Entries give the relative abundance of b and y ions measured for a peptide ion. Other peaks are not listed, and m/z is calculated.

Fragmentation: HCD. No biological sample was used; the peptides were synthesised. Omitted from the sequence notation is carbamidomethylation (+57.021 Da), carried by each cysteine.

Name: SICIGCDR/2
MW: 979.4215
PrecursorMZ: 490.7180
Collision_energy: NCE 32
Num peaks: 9
175.119 150 y1
201.123 160 b2
290.146 30 y2
361.154 130 b3
390.660 100 y6++
450.177 50 y3
507.198 789 y4
620.282 410 y5
780.313 999 y6

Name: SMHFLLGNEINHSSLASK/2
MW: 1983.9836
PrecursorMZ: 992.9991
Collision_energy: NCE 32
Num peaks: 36
147.113 30 y1
234.145 90 y2
305.182 120 y3
356.139 999 b3
418.266 70 y4
503.207 749 b4
505.298 100 y5
592.330 160 y6
616.291 569 b5
685.357 20 y13++
697.338 40 b12++
729.375 390 b6
740.854 40 b13++
741.899 10 y14++
784.370 50 b14++
786.397 60 b7
815.433 40 y15++
840.912 30 b15++
843.432 170 y8
876.430 60 b16++
883.963 180 y16++
900.440 30 b8
919.946 10 b17++
949.483 20 y17++
956.516 70 y9
1029.482 80 b9
1085.559 60 y10
1142.566 40 b10
1199.601 80 y11
1256.609 470 b11
1369.707 260 y13
1393.668 20 b12
1480.700 20 b13
1482.791 180 y14
1567.732 10 b14
1629.859 120 y15

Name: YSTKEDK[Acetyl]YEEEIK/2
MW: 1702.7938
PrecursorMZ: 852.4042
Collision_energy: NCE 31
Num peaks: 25
147.113 589 y1
251.103 190 b2
260.197 669 y2
389.239 80 y3
518.282 310 y4
593.767 60 b9++
609.288 250 b5
647.325 230 y5
658.288 70 b10++
676.833 490 y10++
722.809 60 b11++
724.315 260 b6
727.357 629 y11++
770.872 539 y12++
810.388 360 y6
894.420 230 b7
980.494 370 y7
1057.484 80 b8
1095.521 719 y8
1186.526 220 b9
1224.563 999 y9
1315.569 80 b10
1352.658 220 y10
1444.611 280 b11
1453.706 100 y11

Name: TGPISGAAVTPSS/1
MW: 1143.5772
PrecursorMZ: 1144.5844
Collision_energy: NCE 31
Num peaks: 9
256.129 296 b3
290.135 999 y3
369.213 395 b4
391.182 395 y4
456.245 351 b5
584.304 560 b7
655.341 801 b8
754.409 922 b9
855.457 549 b10

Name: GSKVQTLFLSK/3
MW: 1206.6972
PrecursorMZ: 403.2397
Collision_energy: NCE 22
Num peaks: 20
145.061 40 b2
147.113 50 y1
234.145 240 y2
247.652 120 y4++
250.645 30 b5++
273.156 20 b3
301.169 80 b6++
304.194 40 y5++
347.229 260 y3
354.718 10 y6++
357.711 20 b7++
372.224 50 b4
494.297 999 y4
500.283 90 b5
532.329 140 y9++
575.845 60 y10++
601.330 310 b6
607.381 150 y5
708.429 90 y6
714.414 50 b7

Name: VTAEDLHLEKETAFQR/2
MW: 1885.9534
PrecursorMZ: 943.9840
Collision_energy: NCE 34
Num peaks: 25
175.119 190 y1
201.123 90 b2
303.178 80 y2
450.246 70 y3
516.230 150 b5
521.283 70 y4
561.301 70 y9++
622.331 290 y5
629.314 120 b6
629.831 509 y10++
686.373 240 y11++
743.886 160 y12++
751.373 310 y6
766.373 270 b7
808.407 140 y13++
843.926 190 y14++
879.468 809 y7
894.450 230 y15++
1008.511 999 y8
1121.595 989 y9
1258.654 819 y10
1371.738 320 y11
1486.765 140 y12
1615.807 70 y13
1686.845 90 y14

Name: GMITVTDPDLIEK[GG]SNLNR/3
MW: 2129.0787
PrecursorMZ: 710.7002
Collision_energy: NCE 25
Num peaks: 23
175.119 60 y1
189.069 200 b2
289.162 60 y2
302.153 150 b3
402.246 30 y3
403.201 170 b4
487.754 30 y7++
502.269 30 b5
516.289 70 y4
544.296 30 y8++
600.838 30 y9++
603.321 180 y5
706.878 979 y11++
764.390 300 y12++
814.916 959 y13++
845.459 160 y6
864.450 659 y14++
914.974 999 y15++
971.516 210 y16++
974.501 260 y7
1087.585 160 y8
1200.670 40 y9
1412.749 100 y11

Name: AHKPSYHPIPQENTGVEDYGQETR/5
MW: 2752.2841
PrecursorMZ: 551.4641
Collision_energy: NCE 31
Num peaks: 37
113.071 20 b3+++
175.119 210 y1
209.103 739 b2
267.138 60 y4++
276.167 609 y2
295.648 40 y5++
337.198 180 b3
344.519 10 b9+++
377.180 60 y6++
405.209 839 y3
411.206 210 b7++
419.556 30 b11+++
459.733 110 b8++
462.570 30 b12+++
500.585 20 b13+++
516.275 619 b9++
533.268 579 y4
534.267 240 b14+++
548.749 20 y9++
553.274 30 b15+++
564.801 90 b10++
590.289 999 y5
628.830 300 b11++
684.346 40 b6
693.352 260 b12++
750.373 150 b13++
753.353 220 y6
800.897 30 b14++
821.405 320 b7
829.408 250 b15++
868.380 170 y7
878.942 50 b16++
943.463 20 b17++
997.422 180 y8
1000.977 50 b18++
1031.542 180 b9
1153.512 30 y10

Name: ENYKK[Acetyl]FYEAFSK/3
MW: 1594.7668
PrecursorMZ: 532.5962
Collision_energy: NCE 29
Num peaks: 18
147.113 160 y1
234.145 450 y2
244.093 90 b2
372.682 100 y6++
381.213 350 y3
446.216 10 y7++
452.250 709 y4
531.269 30 y8++
535.251 90 b4
581.293 999 y5
595.316 230 y9++
676.848 300 y10++
705.357 50 b5
733.869 120 y11++
744.356 769 y6
852.425 70 b6
891.425 190 y7
1061.530 130 y8

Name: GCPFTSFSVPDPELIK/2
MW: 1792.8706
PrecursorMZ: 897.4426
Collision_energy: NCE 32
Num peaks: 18
147.113 120 y1
218.059 220 b2
260.197 120 y2
315.112 40 b3
373.281 80 y3
462.181 70 b4
563.228 50 b5
599.376 999 y5
788.917 30 y14++
811.456 879 y7
910.524 140 y8
983.429 20 b9
997.556 310 y9
1144.625 150 y10
1231.657 230 y11
1332.705 220 y12
1479.773 30 y13
1576.826 70 y14